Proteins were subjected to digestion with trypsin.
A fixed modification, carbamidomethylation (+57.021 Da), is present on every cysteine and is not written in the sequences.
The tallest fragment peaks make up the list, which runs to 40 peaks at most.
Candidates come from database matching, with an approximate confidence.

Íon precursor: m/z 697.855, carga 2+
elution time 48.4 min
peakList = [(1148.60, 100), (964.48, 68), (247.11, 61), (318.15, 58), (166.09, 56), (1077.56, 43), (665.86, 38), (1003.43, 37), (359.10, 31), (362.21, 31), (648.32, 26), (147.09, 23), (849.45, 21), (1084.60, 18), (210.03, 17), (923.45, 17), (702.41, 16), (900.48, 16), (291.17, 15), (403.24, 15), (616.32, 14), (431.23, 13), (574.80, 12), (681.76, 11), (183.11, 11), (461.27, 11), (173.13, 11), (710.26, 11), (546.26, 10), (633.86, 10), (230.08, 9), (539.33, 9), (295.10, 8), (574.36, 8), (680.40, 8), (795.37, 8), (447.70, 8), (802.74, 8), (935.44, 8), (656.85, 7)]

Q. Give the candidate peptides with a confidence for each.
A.
#1 VM(+15.99)ALDM(+15.99)GALVAGSK (confident, 99%)

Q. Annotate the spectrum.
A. 291.17 (y(3)), 362.21 (y(4)), 461.27 (y(5)), 574.36 (y(6)), 702.41 (y(8)), 849.45 (y(9)), 964.48 (y(10)), 1077.56 (y(11)), 1148.60 (y(12)), 574.80 (y(12)++), 648.32 (y(13)++), 247.11 (b(2)), 318.15 (b(3)), 431.23 (b(4)), 546.26 (b(5)), 900.48 (y(10)-CH4SO), 1084.60 (y(12)-CH4SO), 616.32 (y(13)-CH4SO++), 183.11 (b(2)-CH4SO), 403.24 (a(4)), 665.86 (precursor-CH4SO++)

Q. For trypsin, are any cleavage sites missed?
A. It has none.

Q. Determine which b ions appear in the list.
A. b2, b3, b4 and b5.

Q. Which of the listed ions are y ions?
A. y3, y4, y5, y6, y8, y9, y10, y11, y12 and y13.

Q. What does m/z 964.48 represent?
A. m/z 964.48 = y(10); the last 10 residues (DMGALVAGSK), charge 1+.